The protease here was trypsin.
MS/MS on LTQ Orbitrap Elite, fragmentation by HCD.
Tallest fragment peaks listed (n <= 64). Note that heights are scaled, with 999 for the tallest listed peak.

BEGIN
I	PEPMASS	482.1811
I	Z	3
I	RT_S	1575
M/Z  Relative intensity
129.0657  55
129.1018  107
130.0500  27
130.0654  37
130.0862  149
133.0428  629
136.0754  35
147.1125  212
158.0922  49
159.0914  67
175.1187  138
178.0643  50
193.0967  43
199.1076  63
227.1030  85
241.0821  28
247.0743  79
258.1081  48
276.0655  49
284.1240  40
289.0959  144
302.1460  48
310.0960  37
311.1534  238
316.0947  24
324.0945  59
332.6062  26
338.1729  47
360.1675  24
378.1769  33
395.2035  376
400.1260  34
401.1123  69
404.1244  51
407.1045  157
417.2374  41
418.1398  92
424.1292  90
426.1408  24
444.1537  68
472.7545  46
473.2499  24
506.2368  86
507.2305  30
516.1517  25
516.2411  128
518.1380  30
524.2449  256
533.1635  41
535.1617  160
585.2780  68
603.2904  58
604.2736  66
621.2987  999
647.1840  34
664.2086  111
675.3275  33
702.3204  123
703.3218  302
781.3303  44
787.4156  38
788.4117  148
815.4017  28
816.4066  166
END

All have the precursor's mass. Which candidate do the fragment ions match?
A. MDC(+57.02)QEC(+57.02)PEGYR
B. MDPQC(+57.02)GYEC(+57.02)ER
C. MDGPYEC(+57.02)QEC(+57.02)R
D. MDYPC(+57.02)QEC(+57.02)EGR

(A)

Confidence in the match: 99%
Peak assignments: 133.0428 = C(cam) immonium, 136.0754 = Y immonium, 158.0922 = y1-NH3, 175.1187 = y1, 199.1076 = internal-PE-CO, 227.1030 = internal-PE, 247.0743 = b2, 258.1081 = internal-QE, 276.0655 = internal-DC(+57.02), 284.1240 = internal-PEG, 289.0959 = internal-C(+57.02)Q, 302.1460 = y5-H2O++, 311.1534 = y5++, 378.1769 = y3-NH3, 395.2035 = y3, 400.1260 = internal-C(+57.02)QE-H2O, 404.1244 = internal-DC(+57.02)Q, 407.1045 = b3, 418.1398 = internal-C(+57.02)QE, 444.1537 = internal-C(+57.02)PEG, 506.2368 = y4-H2O, 518.1380 = b4-NH3, 524.2449 = y4, 533.1635 = internal-DC(+57.02)QE, 535.1617 = b4, 603.2904 = y5-H2O, 604.2736 = y5-NH3, 621.2987 = y5, 647.1840 = b5-NH3, 664.2086 = b5, 781.3303 = y6